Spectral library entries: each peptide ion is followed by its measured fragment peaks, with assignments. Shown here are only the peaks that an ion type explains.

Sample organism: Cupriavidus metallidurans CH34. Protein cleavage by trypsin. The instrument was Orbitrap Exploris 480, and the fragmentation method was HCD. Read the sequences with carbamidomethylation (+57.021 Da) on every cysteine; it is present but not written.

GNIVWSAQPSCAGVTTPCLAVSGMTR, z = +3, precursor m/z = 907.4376
228.134;17% [internal-AGV]|257.160;12% [a3]
285.155;45% [b3]|384.223;19% [b4]
464.232;10% [y4]|546.266;27% [y10++]
551.263;21% [y5]|553.271;9% [b5-NH3]
570.308;11% [b5]|650.329;13% [y6]
721.364;21% [y7]|834.460;12% [y8]
994.467;15% [y9]|1091.532;100% [y10]
1174.568;11% [y11-H2O]|1192.571;17% [y11]
1293.615;30% [y12]|1449.704;13% [y14]
Chance of being right: 99%

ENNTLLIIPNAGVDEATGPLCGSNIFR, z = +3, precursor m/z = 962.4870
199.180;9% [internal-LL-CO]|211.144;8% [internal-IP]
212.103;34% [internal-PN]|216.098;8% [a2]
227.175;14% [internal-LL]|244.092;7% [b2]
283.140;28% [internal-PNA]|322.187;20% [y2]
439.231;21% [internal-PNAGV]|441.173;27% [b4-H2O]
459.181;13% [b4]|532.274;17% [y9++]
549.314;10% [y4]|554.256;51% [b5-H2O]
560.780;9% [y10++]|572.267;15% [b5]
667.342;25% [b6-H2O]|668.328;31% [b6-NH3]
685.351;23% [b6]|693.368;45% [y6]
780.430;12% [b7-H2O]|781.413;31% [b7-NH3]
798.435;18% [b7]|853.399;56% [y7]
966.484;16% [y8]|979.459;11% [y19-NH3++]
987.967;20% [y19++]|1063.535;79% [y9]
1120.556;100% [y10]|1221.605;73% [y11]
1292.639;35% [y12]|1421.685;22% [y13]
1536.712;43% [y14]|1692.814;16% [y16]
Chance of being right: 99%

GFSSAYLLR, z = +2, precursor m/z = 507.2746
120.081;82% [imm. F]|136.076;9% [imm. Y]
147.077;5% [internal-SS-CO]|157.061;5% [internal-SS-H2O]
158.093;3% [y1-NH3]|175.071;4% [internal-SS]
175.119;25% [y1]|177.102;100% [a2]
205.097;25% [b2]|207.113;3% [internal-FS-CO]
235.108;3% [internal-FS]|249.161;2% [internal-YL-CO]
271.177;6% [y2-NH3]|274.119;5% [b3-H2O]
277.155;3% [internal-YL]|288.203;9% [y2]
292.128;4% [b3]|322.142;5% [internal-FSS]
348.192;2% [internal-AYL]|384.260;2% [y3-NH3]
401.287;12% [y3]|409.174;4% [internal-SSAY]
435.224;2% [internal-SAYL]|564.350;28% [y4]
635.387;28% [y5]|722.421;32% [y6]
791.437;5% [y7-H2O]|809.451;63% [y7]
Chance of being right: 99%

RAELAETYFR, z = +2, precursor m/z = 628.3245
136.076;46% [imm. Y]|157.108;13% [y1-H2O]
158.092;18% [y1-NH3]|175.119;72% [y1]
211.119;7% [b2-NH3]|305.160;22% [y2-NH3]
322.187;5% [y2]|357.188;10% [b3]
470.275;7% [b4]|541.309;8% [b5]
586.295;25% [y4]|619.319;8% [precursor-H2O++]
619.812;100% [precursor-NH3++]|642.351;7% [a6]
653.319;7% [b6-NH3]|670.352;27% [b6]
697.331;12% [y5-H2O]|753.395;10% [b7-H2O]
771.397;27% [b7]|786.369;10% [y6]
899.463;17% [y7]|934.460;21% [b8]
1028.503;17% [y8]|1099.535;25% [y9]
Chance of being right: 99%